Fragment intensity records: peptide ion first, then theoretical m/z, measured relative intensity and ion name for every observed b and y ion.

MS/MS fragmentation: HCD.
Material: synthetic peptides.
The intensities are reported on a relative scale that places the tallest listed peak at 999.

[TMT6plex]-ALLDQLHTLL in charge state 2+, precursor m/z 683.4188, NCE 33
    301.207; 30 <b1>
    346.234; 10 <y3>
    414.291; 40 <b2>
    483.293; 130 <y4>
    510.806; 729 <b7(2+)>
    527.375; 50 <b3>
    561.329; 999 <b8(2+)>
    596.377; 40 <y5>
    617.871; 200 <b9(2+)>
    642.402; 210 <b4>
    724.435; 10 <y6>
    770.461; 290 <b5>
    883.545; 460 <b6>
    1020.604; 30 <b7>

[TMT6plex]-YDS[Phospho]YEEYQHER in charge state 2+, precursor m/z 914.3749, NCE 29
    175.119; 619 <y1>
    304.162; 100 <y2>
    393.234; 250 <b1>
    441.220; 230 <y3>
    508.260; 999 <b2>
    569.279; 160 <y4>
    732.342; 370 <y5>
    861.385; 300 <y6>
    1153.491; 410 <y8>
    1320.489; 190 <y9>

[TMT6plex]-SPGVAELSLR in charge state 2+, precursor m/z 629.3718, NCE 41
    175.119; 999 <y1>
    288.203; 190 <y2>
    317.202; 929 <b1>
    375.235; 100 <y3>
    471.276; 310 <b3>
    488.319; 549 <y4>
    570.345; 569 <b4>
    617.362; 80 <y5>
    641.382; 529 <b5>
    688.399; 180 <y6>
    770.425; 789 <b6>
    787.467; 70 <y7>
    844.489; 210 <y8>
    883.509; 140 <b7>
    941.541; 979 <y9>
    970.541; 140 <b8>

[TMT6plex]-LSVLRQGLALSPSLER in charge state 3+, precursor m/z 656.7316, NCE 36
    175.119; 999 <y1>
    301.169; 100 <y5(2+)>
    304.162; 40 <y2>
    343.254; 300 <b1>
    344.685; 20 <y6(2+)>
    399.774; 380 <b5(2+)>
    401.227; 10 <y7(2+)>
    417.246; 40 <y3>
    430.286; 130 <b2>
    463.803; 60 <b6(2+)>
    492.314; 70 <b7(2+)>
    504.278; 70 <y4>
    529.355; 340 <b3>
    548.856; 140 <b8(2+)>
    584.374; 320 <b9(2+)>
    601.330; 420 <y5>
    640.916; 360 <b10(2+)>
    642.439; 250 <b4>
    663.878; 40 <y12(2+)>
    684.432; 739 <b11(2+)>
    688.362; 509 <y6>
    720.420; 60 <y13(2+)>
    732.959; 40 <b12(2+)>
    769.954; 80 <y14(2+)>
    776.475; 789 <b13(2+)>
    798.540; 30 <b5>
    801.446; 390 <y7>
    813.470; 529 <y15(2+)>
    833.017; 270 <b14(2+)>
    872.484; 539 <y8>
    897.538; 649 <b15(2+)>
    983.620; 10 <b7>
    985.568; 120 <y9>
    1042.589; 300 <y10>
    1096.704; 20 <b8>
    1167.741; 50 <b9>
    1170.648; 270 <y11>
    1280.825; 50 <b10>
    1367.857; 70 <b11>
    1551.942; 10 <b13>

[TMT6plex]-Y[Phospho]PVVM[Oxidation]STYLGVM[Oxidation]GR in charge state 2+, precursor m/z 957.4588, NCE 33
    175.119; 80 <y1>
    232.140; 60 <y2>
    379.176; 40 <y3>
    473.200; 999 <b1>
    535.266; 90 <y5>
    570.253; 30 <b2>
    648.350; 40 <y6>
    669.321; 140 <b3>
    721.363; 50 <y13(2+)>
    768.389; 200 <b4>
    811.413; 50 <y7>
    912.461; 50 <y8>
    915.425; 60 <b5>
    999.493; 50 <y9>
    1146.528; 30 <y10>
    1245.597; 20 <y11>
    1266.568; 20 <b8>
    1379.652; 40 <b9>
    1441.718; 120 <y13>
    1535.742; 10 <b11>

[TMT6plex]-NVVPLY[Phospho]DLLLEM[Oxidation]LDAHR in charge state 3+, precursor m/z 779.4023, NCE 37
    175.119; 100 <y1>
    312.178; 40 <y2>
    344.213; 60 <b1>
    379.684; 20 <y6(2+)>
    383.215; 190 <y3>
    443.282; 270 <b2>
    444.206; 10 <y7(2+)>
    498.242; 90 <y4>
    500.748; 30 <y8(2+)>
    542.350; 999 <b3>
    557.290; 20 <y9(2+)>
    611.326; 80 <y5>
    752.487; 100 <b5>
    758.361; 50 <y6>
    887.404; 100 <y7>
    995.516; 10 <b6>
    1000.488; 90 <y8>
    1110.543; 280 <b7>
    1113.572; 40 <y9>
    1223.627; 60 <b8>
    1336.712; 20 <b9>

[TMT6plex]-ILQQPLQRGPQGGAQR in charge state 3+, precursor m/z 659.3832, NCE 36
    175.119; 809 <y1>
    303.178; 60 <y2>
    343.254; 609 <b1>
    357.188; 100 <y7(2+)>
    374.215; 30 <y3>
    385.699; 30 <y8(2+)>
    431.236; 60 <y4>
    456.338; 539 <b2>
    463.749; 60 <y9(2+)>
    488.258; 180 <y5>
    527.779; 50 <y10(2+)>
    584.397; 699 <b3>
    603.880; 300 <b8(2+)>
    616.316; 100 <y6>
    632.390; 130 <b9(2+)>
    632.847; 410 <y12(2+)>
    680.917; 20 <b10(2+)>
    696.876; 170 <y13(2+)>
    712.456; 999 <b4>
    713.369; 220 <y7>
    744.946; 220 <b11(2+)>
    760.906; 320 <y14(2+)>
    770.390; 869 <y8>
    773.457; 120 <b12(2+)>
    801.968; 370 <b13(2+)>
    817.448; 999 <y15(2+)>
    837.486; 330 <b14(2+)>
    901.515; 480 <b15(2+)>
    922.592; 170 <b6>
    926.492; 30 <y9>
    1050.651; 70 <b7>
    1264.687; 20 <y12>

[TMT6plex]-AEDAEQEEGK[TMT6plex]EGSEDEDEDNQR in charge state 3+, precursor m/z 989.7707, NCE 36
    175.119; 301 <y1>
    301.207; 164 <b1>
    303.178; 96 <y2>
    417.220; 999 <y3>
    430.250; 192 <b2>
    532.247; 192 <y4>
    545.277; 917 <b3>
    616.314; 164 <b4>
    661.290; 712 <y5>
    745.357; 329 <b5>
    773.393; 246 <b10(2+)>
    776.317; 178 <y6>
    837.915; 424 <b11(2+)>
    866.426; 82 <b12(2+)>
    873.415; 178 <b6>
    890.395; 55 <y13(2+)>
    905.360; 506 <y7>
    909.942; 123 <b13(2+)>
    918.906; 383 <y14(2+)>
    974.463; 233 <b14(2+)>
    983.427; 246 <y15(2+)>
    1002.458; 233 <b7>
    1020.386; 137 <y8>
    1031.976; 602 <b15(2+)>
    1047.948; 110 <y16(2+)>
    1096.498; 137 <b16(2+)>
    1111.978; 110 <y17(2+)>
    1131.500; 233 <b8>
    1149.429; 41 <y9>
    1154.011; 534 <b17(2+)>
    1176.499; 96 <y18(2+)>
    1188.522; 55 <b9>
    1212.018; 506 <y19(2+)>
    1218.532; 123 <b18(2+)>
    1236.461; 68 <y10>
    1269.531; 96 <y20(2+)>
    1276.046; 479 <b19(2+)>
    1293.483; 301 <y11>
    1333.067; 68 <b20(2+)>
    1334.052; 110 <y21(2+)>
    1397.097; 205 <b21(2+)>
    1422.525; 96 <y12>